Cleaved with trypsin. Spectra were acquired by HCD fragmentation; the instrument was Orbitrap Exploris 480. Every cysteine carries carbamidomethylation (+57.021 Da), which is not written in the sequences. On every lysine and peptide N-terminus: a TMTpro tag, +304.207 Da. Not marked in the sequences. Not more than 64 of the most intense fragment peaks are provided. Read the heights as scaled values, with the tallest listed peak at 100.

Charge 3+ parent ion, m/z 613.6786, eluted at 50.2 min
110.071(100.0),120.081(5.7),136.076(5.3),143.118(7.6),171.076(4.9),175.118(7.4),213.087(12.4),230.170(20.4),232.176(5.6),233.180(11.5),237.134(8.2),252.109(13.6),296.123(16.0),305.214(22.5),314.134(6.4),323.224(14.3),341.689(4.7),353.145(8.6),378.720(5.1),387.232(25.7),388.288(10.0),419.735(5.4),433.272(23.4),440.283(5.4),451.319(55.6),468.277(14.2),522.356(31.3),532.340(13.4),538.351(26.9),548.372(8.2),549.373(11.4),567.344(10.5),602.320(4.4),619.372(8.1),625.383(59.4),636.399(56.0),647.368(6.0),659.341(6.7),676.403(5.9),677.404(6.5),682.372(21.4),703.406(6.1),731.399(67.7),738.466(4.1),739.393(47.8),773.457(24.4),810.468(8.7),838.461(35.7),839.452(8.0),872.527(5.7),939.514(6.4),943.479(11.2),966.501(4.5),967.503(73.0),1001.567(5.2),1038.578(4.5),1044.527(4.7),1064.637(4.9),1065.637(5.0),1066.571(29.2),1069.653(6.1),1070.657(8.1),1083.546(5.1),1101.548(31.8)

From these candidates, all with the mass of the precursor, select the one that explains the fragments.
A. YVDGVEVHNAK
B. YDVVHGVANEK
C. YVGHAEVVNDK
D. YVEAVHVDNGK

Answer: A
Matching the b and y ions to the spectrum gives 16 for A, 3 for B, 3 for C and 3 for D.

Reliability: firm
Marked peaks:
451.32: y1+
522.36: y2+
636.40: y3+
773.46: y4+
387.23: y4++
872.53: y5+
1001.57: y6+
468.28: b1+
567.34: b2+
682.37: b3+
739.39: b4+
838.46: b5+
967.50: b6+
1066.57: b7+
602.32: b8++
659.34: b9++
619.37: y3-NH3+
378.72: y4-NH3++
440.28: a1+
810.47: a5+
939.51: a6+
1038.58: a7+
237.13: internal-VH
252.11: internal-HN
110.07: imm(H)
136.08: imm(Y)
305.21: intact tag